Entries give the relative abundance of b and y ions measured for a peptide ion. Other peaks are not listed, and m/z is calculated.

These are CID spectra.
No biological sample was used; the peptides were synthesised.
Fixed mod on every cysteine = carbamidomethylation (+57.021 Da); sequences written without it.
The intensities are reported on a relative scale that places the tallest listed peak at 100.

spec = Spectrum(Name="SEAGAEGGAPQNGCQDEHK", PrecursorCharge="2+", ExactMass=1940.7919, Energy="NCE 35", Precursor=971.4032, peak_list=[(284.17, 1, "y2"), (413.21, 1, "y3"), (416.18, 1, "b5"), (528.24, 1, "y4"), (545.22, 2, "b6"), (602.24, 1, "b7"), (606.76, 4, "y10++"), (642.28, 1, "y11++"), (656.30, 1, "y5"), (659.26, 2, "b8"), (670.79, 1, "y12++"), (699.30, 3, "y13++"), (730.30, 9, "b9"), (763.82, 4, "y14++"), (799.34, 3, "y15++"), (816.33, 2, "y6"), (827.35, 1, "b10"), (827.85, 8, "y16++"), (863.37, 24, "y17++"), (873.35, 10, "y7"), (898.35, 5, "b18++"), (955.41, 3, "b11"), (987.39, 6, "y8"), (1069.45, 3, "b12"), (1126.48, 1, "b13"), (1212.51, 100, "y10"), (1283.54, 9, "y11"), (1286.51, 1, "b14"), (1340.56, 10, "y12"), (1397.59, 20, "y13"), (1414.57, 1, "b15"), (1526.63, 4, "y14"), (1529.59, 3, "b16"), (1654.69, 1, "y16"), (1658.63, 3, "b17"), (1725.72, 1, "y17"), (1795.69, 1, "b18")])

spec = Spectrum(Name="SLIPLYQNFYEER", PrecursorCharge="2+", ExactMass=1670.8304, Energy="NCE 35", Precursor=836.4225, peak_list=[(314.21, 9, "b3"), (429.19, 1, "y6++"), (433.20, 4, "y3"), (493.22, 1, "y7++"), (524.34, 1, "b5"), (574.75, 3, "y8++"), (596.27, 3, "y4"), (631.30, 1, "y9++"), (679.82, 100, "y10++"), (687.41, 8, "b6"), (736.36, 35, "y11++"), (743.34, 7, "y5"), (815.47, 5, "b7"), (857.38, 19, "y6"), (929.51, 2, "b8"), (985.44, 25, "y7"), (1076.58, 4, "b9"), (1148.50, 31, "y8"), (1239.64, 3, "b10"), (1261.58, 4, "y9"), (1358.64, 86, "y10"), (1368.68, 2, "b11"), (1471.72, 1, "y11"), (1497.73, 2, "b12")])

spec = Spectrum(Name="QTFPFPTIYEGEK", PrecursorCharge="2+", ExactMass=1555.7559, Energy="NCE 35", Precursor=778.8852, peak_list=[(230.11, 5, "b2"), (276.16, 3, "y2"), (333.18, 5, "y3"), (377.18, 13, "b3"), (420.21, 2, "y7++"), (462.22, 6, "y4"), (468.74, 2, "y8++"), (474.23, 3, "b4"), (542.27, 4, "y9++"), (590.80, 43, "y10++"), (621.30, 10, "b5"), (625.28, 30, "y5"), (664.33, 58, "y11++"), (718.36, 3, "b6"), (738.37, 13, "y6"), (819.40, 5, "b7"), (839.41, 5, "y7"), (932.49, 8, "b8"), (936.47, 100, "y8"), (1083.54, 7, "y9"), (1095.55, 6, "b9"), (1180.59, 85, "y10"), (1224.59, 3, "b10"), (1281.61, 3, "b11"), (1327.66, 16, "y11"), (1410.66, 5, "b12"), (1428.70, 2, "y12")])

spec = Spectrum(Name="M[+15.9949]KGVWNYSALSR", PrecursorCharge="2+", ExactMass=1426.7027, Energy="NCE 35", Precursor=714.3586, peak_list=[(262.15, 9, "y2"), (276.14, 22, "b2"), (333.16, 6, "b3"), (375.24, 9, "y3"), (432.23, 23, "b4"), (446.27, 11, "y4"), (448.21, 1, "b7++"), (491.73, 2, "b8++"), (527.24, 5, "b9++"), (533.30, 30, "y5"), (548.28, 1, "y9++"), (576.79, 2, "y10++"), (618.31, 18, "b5"), (627.30, 5, "b11++"), (640.84, 12, "y11++"), (696.37, 67, "y6"), (732.35, 5, "b6"), (810.41, 46, "y7"), (895.41, 8, "b7"), (982.45, 6, "b8"), (996.49, 100, "y8"), (1053.48, 4, "b9"), (1095.56, 17, "y9"), (1152.58, 77, "y10"), (1166.57, 6, "b10"), (1253.60, 4, "b11"), (1280.67, 2, "y11")])

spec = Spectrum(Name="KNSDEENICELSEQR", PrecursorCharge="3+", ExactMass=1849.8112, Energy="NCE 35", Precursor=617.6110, peak_list=[(175.12, 1, "y1"), (243.15, 1, "b2"), (260.13, 1, "y4++"), (287.63, 1, "b5++"), (303.18, 20, "y2"), (316.67, 4, "y5++"), (330.18, 1, "b3"), (352.15, 1, "b6++"), (381.19, 2, "y6++"), (409.17, 7, "b7++"), (432.22, 38, "y3"), (445.20, 2, "b4"), (461.21, 28, "y7++"), (465.71, 29, "b8++"), (517.75, 10, "y8++"), (519.25, 100, "y4"), (545.73, 28, "b9++"), (574.25, 10, "b5"), (574.77, 10, "y9++"), (610.25, 8, "b10++"), (632.34, 40, "y5"), (639.29, 2, "y10++"), (666.79, 84, "b11++"), (703.29, 7, "b6"), (710.31, 44, "b12++"), (761.33, 43, "y12++"), (761.38, 43, "y6"), (774.83, 21, "b13++"), (804.84, 1, "y13++"), (817.33, 35, "b7"), (838.86, 26, "b14++"), (861.87, 1, "y14++"), (921.41, 52, "y7"), (930.42, 30, "b8"), (1034.49, 2, "y8"), (1090.45, 5, "b9"), (1148.54, 1, "y9"), (1219.49, 6, "b10"), (1277.58, 1, "y10"), (1332.57, 1, "b11"), (1419.61, 1, "b12")])

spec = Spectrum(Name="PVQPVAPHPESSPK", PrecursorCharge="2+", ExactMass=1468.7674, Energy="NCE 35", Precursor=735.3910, peak_list=[(244.17, 1, "y2"), (325.19, 27, "b3"), (331.20, 1, "y3"), (391.20, 1, "y7++"), (418.23, 2, "y4"), (422.24, 1, "b4"), (439.72, 1, "y8++"), (462.26, 1, "b9++"), (475.24, 1, "y9++"), (521.31, 5, "b5"), (547.27, 1, "y5"), (570.30, 1, "b11++"), (573.30, 6, "y11++"), (592.35, 14, "b6"), (637.33, 9, "y12++"), (644.33, 9, "y6"), (686.86, 3, "y13++"), (689.40, 2, "b7"), (781.38, 2, "y7"), (826.46, 8, "b8"), (878.44, 34, "y8"), (923.51, 1, "b9"), (949.47, 14, "y9"), (1048.54, 5, "y10"), (1052.55, 3, "b10"), (1139.58, 1, "b11"), (1145.59, 100, "y11"), (1226.62, 2, "b12"), (1273.65, 2, "y12"), (1323.67, 1, "b13"), (1372.72, 1, "y13")])

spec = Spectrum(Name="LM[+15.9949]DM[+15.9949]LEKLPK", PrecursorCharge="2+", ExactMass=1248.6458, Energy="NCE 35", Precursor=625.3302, peak_list=[(244.17, 55, "y2"), (261.13, 10, "b2"), (357.25, 24, "y3"), (364.24, 4, "y6++"), (376.15, 16, "b3"), (437.76, 9, "y7++"), (447.21, 2, "b7++"), (485.34, 47, "y4"), (495.27, 19, "y8++"), (503.75, 7, "b8++"), (523.19, 5, "b4"), (552.28, 15, "b9++"), (568.79, 23, "y9++"), (614.39, 19, "y5"), (636.27, 4, "b5"), (727.47, 13, "y6"), (765.32, 33, "b6"), (874.51, 26, "y7"), (893.41, 21, "b7"), (989.53, 61, "y8"), (1006.49, 100, "b8"), (1103.55, 4, "b9"), (1136.57, 1, "y9")])